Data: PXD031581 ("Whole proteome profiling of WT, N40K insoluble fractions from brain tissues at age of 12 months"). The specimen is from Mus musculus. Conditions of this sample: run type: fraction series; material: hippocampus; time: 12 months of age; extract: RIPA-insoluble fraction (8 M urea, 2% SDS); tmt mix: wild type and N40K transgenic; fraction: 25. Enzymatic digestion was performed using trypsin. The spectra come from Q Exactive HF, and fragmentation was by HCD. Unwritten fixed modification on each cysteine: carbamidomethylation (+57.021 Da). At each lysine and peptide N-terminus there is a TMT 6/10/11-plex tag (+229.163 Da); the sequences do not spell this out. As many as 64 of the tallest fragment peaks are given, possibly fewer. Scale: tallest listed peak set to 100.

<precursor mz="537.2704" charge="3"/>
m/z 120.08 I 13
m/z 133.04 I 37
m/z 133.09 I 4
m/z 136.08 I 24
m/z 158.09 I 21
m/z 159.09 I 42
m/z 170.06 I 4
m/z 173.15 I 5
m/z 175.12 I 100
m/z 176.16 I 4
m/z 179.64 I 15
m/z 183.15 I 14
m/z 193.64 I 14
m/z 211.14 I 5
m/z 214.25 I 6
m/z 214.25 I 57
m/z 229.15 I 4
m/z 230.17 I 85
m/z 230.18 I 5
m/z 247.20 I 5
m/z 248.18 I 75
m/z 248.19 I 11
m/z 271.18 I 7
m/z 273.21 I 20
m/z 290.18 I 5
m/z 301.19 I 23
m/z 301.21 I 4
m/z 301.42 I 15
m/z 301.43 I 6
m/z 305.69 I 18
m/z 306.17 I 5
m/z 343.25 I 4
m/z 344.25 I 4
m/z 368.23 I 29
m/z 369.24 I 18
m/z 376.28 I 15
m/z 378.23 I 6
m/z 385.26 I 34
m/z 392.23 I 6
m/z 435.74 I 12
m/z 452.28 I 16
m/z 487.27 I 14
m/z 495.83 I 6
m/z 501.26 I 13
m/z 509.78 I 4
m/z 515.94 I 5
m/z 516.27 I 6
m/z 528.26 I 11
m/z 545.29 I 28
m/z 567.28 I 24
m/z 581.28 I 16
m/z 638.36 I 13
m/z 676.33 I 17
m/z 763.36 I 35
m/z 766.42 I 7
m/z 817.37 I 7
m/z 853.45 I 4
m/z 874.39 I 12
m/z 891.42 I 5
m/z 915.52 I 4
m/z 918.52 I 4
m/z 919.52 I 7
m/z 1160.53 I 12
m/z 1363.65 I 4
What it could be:
1. RM(+15.99)WQSMCPLR | 0.99
Theoretical neutral mass: 1608.7890 Da
Matched intensity: 47%
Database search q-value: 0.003
Organism: Mus musculus
Precursor neutral mass: 1608.789 Da
Identified fragments: 133.04 imm C(cam); 158.09 y1-NH3; 159.09 imm W; 175.12 y1; 193.64 b1^2; 230.17 tag ion; 271.18 y2-NH3; 368.23 y3-NH3; 385.26 y3; 515.94 precursor-CH4SO^3; 516.27 precursor-CH4SO^3 M+1; 528.26 y4-NH3; 545.29 y4; 676.33 y5; 763.36 y6; 874.39 y7-NH3; 891.42 y7; 1160.53 y9-CH4SO